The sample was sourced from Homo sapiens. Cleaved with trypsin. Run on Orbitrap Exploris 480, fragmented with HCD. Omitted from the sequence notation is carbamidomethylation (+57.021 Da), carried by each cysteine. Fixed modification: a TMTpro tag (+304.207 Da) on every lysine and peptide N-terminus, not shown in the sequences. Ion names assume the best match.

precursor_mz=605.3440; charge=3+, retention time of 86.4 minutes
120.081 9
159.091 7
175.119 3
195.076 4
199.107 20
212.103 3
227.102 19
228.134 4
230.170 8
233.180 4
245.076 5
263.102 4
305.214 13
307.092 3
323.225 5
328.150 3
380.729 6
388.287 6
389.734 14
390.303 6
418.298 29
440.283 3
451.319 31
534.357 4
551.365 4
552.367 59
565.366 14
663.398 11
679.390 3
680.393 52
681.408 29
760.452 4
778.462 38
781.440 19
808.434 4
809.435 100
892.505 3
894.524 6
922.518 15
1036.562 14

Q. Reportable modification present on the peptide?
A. None to report.

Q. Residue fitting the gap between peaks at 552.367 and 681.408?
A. Delta = 129.041; match: glutamate (E) (residue mass 129.043).

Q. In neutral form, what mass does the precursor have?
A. From (m/z − 1.00728) × 3 we get 1813.010 Da.

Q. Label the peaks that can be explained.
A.
immonium F: 120.081
internal-PE-CO: 199.107
internal-NP: 212.103
internal-PE: 227.102
internal-IN: 228.134
internal-DE: 245.076
internal-FD: 263.102
cleaved tag: 305.214
internal-PET: 328.150
y4-H2O^2: 380.729
y4^2: 389.734
a1: 390.303
b1: 418.298
y1: 451.319
y2-H2O: 534.357
y2: 552.367
b2: 565.366
y3-H2O: 663.398
b3: 680.393
y3: 681.408
y4-H2O: 760.452
y4: 778.462
a4: 781.440
b4: 809.435
y5: 892.505
a5: 894.524
b5: 922.518
b6: 1036.562

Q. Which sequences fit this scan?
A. {"LFDEINPETK": "99%"}

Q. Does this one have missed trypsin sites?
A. No.

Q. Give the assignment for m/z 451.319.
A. The ion observed at m/z 451.319 is y1. It represents the last residue (K), charge 1+.

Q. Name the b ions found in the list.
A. b1, b2, b3, b4, b5 and b6.

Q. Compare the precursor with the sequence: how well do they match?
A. A theoretical m/z of 605.3446 puts the error at -0.9 ppm.